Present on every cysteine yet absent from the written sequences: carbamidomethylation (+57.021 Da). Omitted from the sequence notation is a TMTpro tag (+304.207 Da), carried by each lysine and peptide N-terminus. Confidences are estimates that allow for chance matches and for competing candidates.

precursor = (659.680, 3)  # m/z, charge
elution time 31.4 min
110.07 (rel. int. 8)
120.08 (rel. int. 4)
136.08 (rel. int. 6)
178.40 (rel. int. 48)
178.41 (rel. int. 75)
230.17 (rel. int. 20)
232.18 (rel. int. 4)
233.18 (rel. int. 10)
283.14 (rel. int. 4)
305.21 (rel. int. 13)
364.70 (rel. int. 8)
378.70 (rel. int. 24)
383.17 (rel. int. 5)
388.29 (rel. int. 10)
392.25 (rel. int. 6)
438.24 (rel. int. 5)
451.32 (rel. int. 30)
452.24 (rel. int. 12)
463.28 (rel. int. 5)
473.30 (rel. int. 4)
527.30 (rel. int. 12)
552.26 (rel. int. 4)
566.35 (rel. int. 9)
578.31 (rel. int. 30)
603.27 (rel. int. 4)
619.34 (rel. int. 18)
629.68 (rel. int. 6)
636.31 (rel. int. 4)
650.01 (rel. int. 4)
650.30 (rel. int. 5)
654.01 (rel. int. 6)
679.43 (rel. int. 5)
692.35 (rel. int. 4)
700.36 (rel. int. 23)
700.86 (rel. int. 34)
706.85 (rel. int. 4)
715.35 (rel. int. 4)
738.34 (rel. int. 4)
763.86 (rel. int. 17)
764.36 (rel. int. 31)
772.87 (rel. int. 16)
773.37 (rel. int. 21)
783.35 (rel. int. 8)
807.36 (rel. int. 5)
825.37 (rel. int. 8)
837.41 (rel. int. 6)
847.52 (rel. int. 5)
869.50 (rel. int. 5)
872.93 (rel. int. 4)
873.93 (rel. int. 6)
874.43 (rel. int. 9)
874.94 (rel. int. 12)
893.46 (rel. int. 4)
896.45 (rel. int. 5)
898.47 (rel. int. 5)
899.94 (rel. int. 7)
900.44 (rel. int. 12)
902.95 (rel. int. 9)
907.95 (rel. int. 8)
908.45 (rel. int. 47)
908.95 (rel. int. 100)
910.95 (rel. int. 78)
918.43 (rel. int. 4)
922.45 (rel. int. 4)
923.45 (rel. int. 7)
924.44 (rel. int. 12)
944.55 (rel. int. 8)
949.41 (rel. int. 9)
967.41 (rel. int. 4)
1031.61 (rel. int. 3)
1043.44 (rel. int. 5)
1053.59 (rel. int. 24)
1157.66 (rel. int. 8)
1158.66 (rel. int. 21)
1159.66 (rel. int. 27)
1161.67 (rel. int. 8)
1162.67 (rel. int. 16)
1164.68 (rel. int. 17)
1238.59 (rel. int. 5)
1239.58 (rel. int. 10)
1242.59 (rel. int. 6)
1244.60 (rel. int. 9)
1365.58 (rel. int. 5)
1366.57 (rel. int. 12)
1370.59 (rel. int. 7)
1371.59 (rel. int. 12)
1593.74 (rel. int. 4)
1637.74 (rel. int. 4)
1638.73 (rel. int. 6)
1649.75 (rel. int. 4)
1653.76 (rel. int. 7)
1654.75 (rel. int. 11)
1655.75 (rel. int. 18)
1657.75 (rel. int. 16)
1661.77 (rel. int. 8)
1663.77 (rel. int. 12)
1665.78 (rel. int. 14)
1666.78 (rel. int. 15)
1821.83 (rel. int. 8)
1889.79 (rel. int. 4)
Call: unidentified
Measured neutral mass: 1976.018 Da

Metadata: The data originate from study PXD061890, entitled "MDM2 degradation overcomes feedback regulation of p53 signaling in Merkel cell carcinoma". Sample from Homo sapiens. Protease for the digest: trypsin. Spectra from Orbitrap Fusion Lumos, fragmentation method HCD.